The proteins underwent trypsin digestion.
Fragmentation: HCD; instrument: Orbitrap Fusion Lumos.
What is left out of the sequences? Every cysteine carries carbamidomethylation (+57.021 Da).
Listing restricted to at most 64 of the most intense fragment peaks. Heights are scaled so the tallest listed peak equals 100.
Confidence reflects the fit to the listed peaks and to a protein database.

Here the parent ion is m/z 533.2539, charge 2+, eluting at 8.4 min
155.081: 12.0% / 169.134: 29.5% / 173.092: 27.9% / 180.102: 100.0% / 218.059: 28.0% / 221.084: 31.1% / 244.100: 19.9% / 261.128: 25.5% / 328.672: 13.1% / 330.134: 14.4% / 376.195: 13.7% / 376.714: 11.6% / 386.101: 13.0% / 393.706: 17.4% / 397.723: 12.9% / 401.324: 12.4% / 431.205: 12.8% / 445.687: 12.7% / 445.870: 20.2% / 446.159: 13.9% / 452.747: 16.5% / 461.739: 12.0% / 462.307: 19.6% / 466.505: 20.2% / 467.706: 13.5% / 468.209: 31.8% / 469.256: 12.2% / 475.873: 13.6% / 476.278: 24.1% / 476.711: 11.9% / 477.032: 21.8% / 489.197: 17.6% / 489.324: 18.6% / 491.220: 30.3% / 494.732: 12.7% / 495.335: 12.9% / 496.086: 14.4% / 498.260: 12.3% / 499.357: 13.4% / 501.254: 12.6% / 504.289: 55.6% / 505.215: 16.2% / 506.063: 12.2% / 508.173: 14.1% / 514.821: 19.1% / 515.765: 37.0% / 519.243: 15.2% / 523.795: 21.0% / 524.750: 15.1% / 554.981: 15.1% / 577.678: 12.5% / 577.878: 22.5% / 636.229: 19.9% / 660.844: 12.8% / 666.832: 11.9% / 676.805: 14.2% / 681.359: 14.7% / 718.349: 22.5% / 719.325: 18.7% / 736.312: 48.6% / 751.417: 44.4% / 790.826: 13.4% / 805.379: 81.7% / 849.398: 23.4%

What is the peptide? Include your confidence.
1) LM[+15.9949]SNLDSNR | very high

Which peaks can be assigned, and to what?
376.195: y_3, 491.220: y_4, 718.349: y_6, 805.379: y_7, 476.711: y_8²⁺, 261.128: b_2, 467.706: y_8-H2O²⁺, 501.254: prec-CH4SO²⁺

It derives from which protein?
Protein S100-A4 (S100A4, P26447), residues 58 to 66.

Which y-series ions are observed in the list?
y3, y4, y6, y7 and y8.

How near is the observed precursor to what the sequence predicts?
The m/z should be 533.2533 in theory, so the error is +1.1 ppm.

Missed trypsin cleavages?
No, none.